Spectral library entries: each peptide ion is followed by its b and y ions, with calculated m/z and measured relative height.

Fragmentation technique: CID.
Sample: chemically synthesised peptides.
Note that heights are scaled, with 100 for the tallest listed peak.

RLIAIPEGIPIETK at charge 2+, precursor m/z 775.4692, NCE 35
248.160 / 8 [y2]
377.203 / 5 [y3]
383.277 / 2 [b3]
425.761 / 1 [b8++]
454.314 / 9 [b4]
490.287 / 2 [y4]
530.829 / 1 [b10++]
567.398 / 40 [b5]
587.340 / 70 [y5]
640.877 / 2 [y12++]
664.450 / 3 [b6]
697.419 / 2 [y13++]
700.424 / 4 [y6]
702.417 / 4 [b13++]
757.445 / 34 [y7]
793.493 / 14 [b7]
850.515 / 9 [b8]
963.599 / 100 [b9]
983.541 / 31 [y9]
1060.651 / 2 [b10]
1096.625 / 2 [y10]
1167.662 / 3 [y11]
1173.735 / 15 [b11]
1302.778 / 34 [b12]
1393.830 / 2 [y13]
1403.826 / 8 [b13]

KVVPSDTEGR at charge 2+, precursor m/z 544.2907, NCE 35
175.119 / 4 [y1]
228.171 / 4 [b2]
232.140 / 9 [y2]
256.166 / 1 [b5++]
327.239 / 22 [b3]
332.648 / 2 [y6++]
364.203 / 2 [b7++]
381.175 / 8 [y7++]
424.292 / 2 [b4]
430.709 / 17 [y8++]
457.235 / 3 [b9++]
462.231 / 27 [y4]
480.243 / 5 [y9++]
577.258 / 4 [y5]
626.351 / 17 [b6]
664.290 / 3 [y6]
761.342 / 100 [y7]
856.441 / 10 [b8]
860.411 / 29 [y8]
913.463 / 4 [b9]
959.479 / 18 [y9]

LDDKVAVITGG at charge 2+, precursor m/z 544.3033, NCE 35
229.118 / 6 [b2]
234.108 / 32 [y3]
286.158 / 2 [b5++]
344.145 / 3 [b3]
347.193 / 46 [y4]
371.211 / 4 [b7++]
372.734 / 2 [y8++]
427.753 / 7 [b8++]
430.248 / 10 [y9++]
446.261 / 28 [y5]
472.240 / 13 [b4]
478.277 / 52 [b9++]
487.761 / 11 [y10++]
506.787 / 63 [b10++]
517.298 / 16 [y6]
571.309 / 10 [b5]
616.366 / 5 [y7]
642.346 / 37 [b6]
741.414 / 100 [b7]
744.461 / 4 [y8]
854.498 / 90 [b8]
859.488 / 14 [y9]
955.546 / 16 [b9]
974.515 / 2 [y10]

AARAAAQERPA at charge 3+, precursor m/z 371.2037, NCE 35
143.081 / 7 [b2]
185.614 / 1 [b4++]
187.108 / 5 [y2]
221.132 / 10 [b5++]
236.629 / 2 [y4++]
256.651 / 34 [b6++]
299.183 / 7 [b3]
300.659 / 40 [y5++]
320.680 / 57 [b7++]
336.177 / 15 [y6++]
343.209 / 24 [y3]
370.220 / 1 [b4]
385.201 / 7 [b8++]
407.214 / 2 [y8++]
441.257 / 37 [b5]
463.252 / 21 [b9++]
472.251 / 100 [y4]
485.265 / 14 [y9++]
511.778 / 53 [b10++]
512.294 / 72 [b6]
520.783 / 15 [y10++]
600.310 / 20 [y5]
640.353 / 5 [b7]
671.347 / 3 [y6]

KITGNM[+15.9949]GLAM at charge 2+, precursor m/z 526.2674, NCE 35
150.058 / 6 [y1]
221.095 / 35 [y2]
242.186 / 7 [b2]
343.234 / 11 [b3]
391.201 / 4 [y4]
400.255 / 2 [b4]
416.223 / 5 [b8++]
451.742 / 58 [b9++]
514.298 / 13 [b5]
538.236 / 4 [y5]
652.279 / 3 [y6]
661.334 / 8 [b6]
709.301 / 17 [y7]
718.355 / 4 [b7]
810.348 / 21 [y8]
831.439 / 100 [b8]
902.476 / 79 [b9]

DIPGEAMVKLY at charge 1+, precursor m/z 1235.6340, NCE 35
423.260 / 4 [y3]
522.329 / 4 [y4]
583.272 / 7 [b6]
653.369 / 3 [y5]
714.313 / 8 [b7]
724.406 / 5 [y6]
813.381 / 27 [b8]
910.470 / 1 [y8]
941.476 / 6 [b9]
1007.523 / 49 [y9]
1054.560 / 100 [b10]
1120.607 / 25 [y10]

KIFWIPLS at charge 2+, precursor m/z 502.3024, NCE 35
219.134 / 2 [y2]
242.186 / 2 [b2]
316.187 / 84 [y3]
389.255 / 72 [b3]
393.239 / 30 [b6++]
429.271 / 29 [y4]
449.781 / 27 [b7++]
575.334 / 26 [b4]
615.350 / 6 [y5]
688.418 / 100 [b5]
762.419 / 6 [y6]
785.471 / 2 [b6]
898.555 / 30 [b7]

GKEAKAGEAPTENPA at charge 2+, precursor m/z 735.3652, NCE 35
301.151 / 7 [y3]
315.166 / 3 [b3]
386.203 / 6 [b4]
430.193 / 4 [y4]
514.298 / 15 [b5]
531.241 / 1 [y5]
578.286 / 1 [y12++]
585.336 / 11 [b6]
628.294 / 47 [y6]
642.357 / 100 [b7]
690.841 / 33 [b14++]
699.331 / 38 [y7]
771.400 / 29 [b8]
828.373 / 3 [y8]
842.437 / 60 [b9]
885.395 / 6 [y9]
939.489 / 6 [b10]
956.432 / 17 [y10]
1040.537 / 6 [b11]
1084.527 / 9 [y11]
1155.564 / 11 [y12]
1169.580 / 23 [b12]
1283.623 / 53 [b13]
1284.607 / 39 [y13]

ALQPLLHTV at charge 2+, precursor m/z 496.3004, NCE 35
185.128 / 12 [b2]
219.134 / 3 [y2]
291.684 / 2 [y5++]
313.187 / 27 [b3]
356.193 / 15 [y3]
387.237 / 4 [b7++]
404.240 / 37 [y7++]
437.761 / 11 [b8++]
460.782 / 2 [y8++]
469.277 / 21 [y4]
523.324 / 2 [b5]
582.361 / 1 [y5]
636.408 / 11 [b6]
679.414 / 100 [y6]
773.467 / 3 [b7]
807.472 / 9 [y7]
874.515 / 2 [b8]

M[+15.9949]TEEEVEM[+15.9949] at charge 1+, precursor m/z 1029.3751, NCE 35
378.133 / 6 [b3]
394.164 / 3 [y3]
507.176 / 7 [b4]
523.207 / 6 [y4]
636.218 / 39 [b5]
652.249 / 11 [y5]
735.287 / 99 [b6]
781.292 / 8 [y6]
864.329 / 100 [b7]
882.340 / 4 [y7]

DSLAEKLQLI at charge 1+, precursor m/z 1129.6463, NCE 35
387.187 / 2 [b4]
516.230 / 11 [b5]
614.424 / 9 [y5]
644.325 / 9 [b6]
743.466 / 6 [y6]
757.409 / 55 [b7]
814.503 / 5 [y7]
885.468 / 49 [b8]
927.587 / 3 [y8]
998.552 / 100 [b9]
1014.619 / 21 [y9]